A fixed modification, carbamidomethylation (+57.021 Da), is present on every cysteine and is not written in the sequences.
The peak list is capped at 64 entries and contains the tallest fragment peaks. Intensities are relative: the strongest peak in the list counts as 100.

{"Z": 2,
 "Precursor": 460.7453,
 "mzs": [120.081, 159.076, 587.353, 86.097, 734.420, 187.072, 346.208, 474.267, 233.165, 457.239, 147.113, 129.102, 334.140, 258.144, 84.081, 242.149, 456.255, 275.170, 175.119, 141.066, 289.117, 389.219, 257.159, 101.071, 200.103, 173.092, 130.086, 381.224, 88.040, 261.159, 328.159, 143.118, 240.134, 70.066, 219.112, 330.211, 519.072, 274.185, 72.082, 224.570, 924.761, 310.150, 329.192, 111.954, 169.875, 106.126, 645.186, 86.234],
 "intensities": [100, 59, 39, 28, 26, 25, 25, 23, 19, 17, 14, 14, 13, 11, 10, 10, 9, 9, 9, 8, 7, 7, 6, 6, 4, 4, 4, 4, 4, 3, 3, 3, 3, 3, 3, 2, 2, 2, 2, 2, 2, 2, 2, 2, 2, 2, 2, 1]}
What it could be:
1) DAFLQAQK - 99%
Modifications: none; Elemental formula: C41H65N11O13; Bonds covered: 6 of 7; Precursor neutral mass: 919.476 Da
Annotation: 147.113: y1+, 275.170: y2+, 346.208: y3+, 474.267: y4+, 587.353: y5+, 734.420: y6+, 187.072: b2+, 334.140: b3+, 129.102: y1-H2O+, 130.086: y1-NH3+, 257.159: y2-H2O+, 258.144: y2-NH3+, 456.255: y4-H2O+, 457.239: y4-NH3+, 88.040: a1+, 159.076: a2+, 200.103: int QA, 219.112: int AF, 233.165: int FL-CO, 242.149: int LQ, 261.159: int FL, 328.159: int QAQ, 389.219: int FLQ, 84.081: imm. K-NH3, 86.097: imm. L/I, 101.071: imm. Q, 120.081: imm. F

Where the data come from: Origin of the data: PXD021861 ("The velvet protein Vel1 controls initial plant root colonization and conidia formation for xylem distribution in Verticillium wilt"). The analysed material came from Verticillium dahliae JR2. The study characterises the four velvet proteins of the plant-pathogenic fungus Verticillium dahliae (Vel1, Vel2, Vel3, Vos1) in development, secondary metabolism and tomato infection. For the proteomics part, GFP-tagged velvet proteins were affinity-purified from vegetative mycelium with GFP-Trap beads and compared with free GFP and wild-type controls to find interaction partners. The sample: strain: JR2; material: mycelium; medium: potato dextrose medium; time: 72 h growth; extract: GFP-Trap affinity pull-down. Proteolysis was carried out with trypsin. The spectra were recorded on Q Exactive HF. The software merged each recognised isotope cluster into one peak at charge 1.